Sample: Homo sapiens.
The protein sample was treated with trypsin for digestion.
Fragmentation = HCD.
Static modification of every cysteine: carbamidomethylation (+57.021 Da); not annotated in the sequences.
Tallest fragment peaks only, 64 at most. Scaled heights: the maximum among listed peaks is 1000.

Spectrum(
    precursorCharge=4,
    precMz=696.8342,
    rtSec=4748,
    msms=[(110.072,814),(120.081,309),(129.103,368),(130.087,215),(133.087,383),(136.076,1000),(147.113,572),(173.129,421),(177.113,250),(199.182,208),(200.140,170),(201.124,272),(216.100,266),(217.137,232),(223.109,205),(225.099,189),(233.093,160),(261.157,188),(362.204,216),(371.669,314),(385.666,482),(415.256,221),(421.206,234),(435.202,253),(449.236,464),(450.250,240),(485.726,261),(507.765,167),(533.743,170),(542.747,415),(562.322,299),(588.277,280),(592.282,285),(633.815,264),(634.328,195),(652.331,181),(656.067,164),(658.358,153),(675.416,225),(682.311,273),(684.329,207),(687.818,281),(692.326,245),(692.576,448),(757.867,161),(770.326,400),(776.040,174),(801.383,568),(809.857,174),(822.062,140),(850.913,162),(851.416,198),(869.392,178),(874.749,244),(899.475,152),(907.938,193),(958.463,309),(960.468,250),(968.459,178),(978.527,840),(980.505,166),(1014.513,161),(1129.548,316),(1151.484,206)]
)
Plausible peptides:
1. YSAHSSHVTNVSFTHN(+0.98)DSHLISTGGK, 0.99
Modifications: deamidation on N16 | Calculated mass: 2783.2899 Da | Protein's organism: Homo sapiens | Observed mass: 2783.308 Da | Stretches of unproven order: S2-H4, S5-H7, S18-H19
Peak annotations:
- imm. H, 110.072
- imm. F, 120.081
- y1-H2O, 129.103
- y1-NH3, 130.087
- imm. Y, 136.076
- y1, 147.113
- int. VT-CO, 173.129
- int. VT, 201.124
- int. TN, 216.100
- a2, 223.109
- int. HS, 225.099
- b2-H2O, 233.093
- y3, 261.157
- y4, 362.204
- b7^2+, 385.666
- int. LIST, 415.256
- b8^2+, 435.202
- y5, 449.236
- y9^2+, 450.250
- b9^2+, 485.726
- y10^2+, 507.765
- b10-H2O^2+, 533.743
- b10^2+, 542.747
- y6, 562.322
- b11^2+, 592.282
- y12^2+, 633.815
- y25^4+, 656.067
- y7, 675.416
- y13^2+, 684.329
- p-H2O^4+, 692.326
- p-NH3^4+, 692.576
- y14^2+, 757.867
- b7, 770.326
- y22^3+, 776.040
- y15^2+, 801.383
- y16^2+, 850.913
- y16^2+ isotope, 851.416
- b8, 869.392
- y17^2+, 907.938
- y18^2+, 958.463
- y10, 1014.513
- y11, 1129.548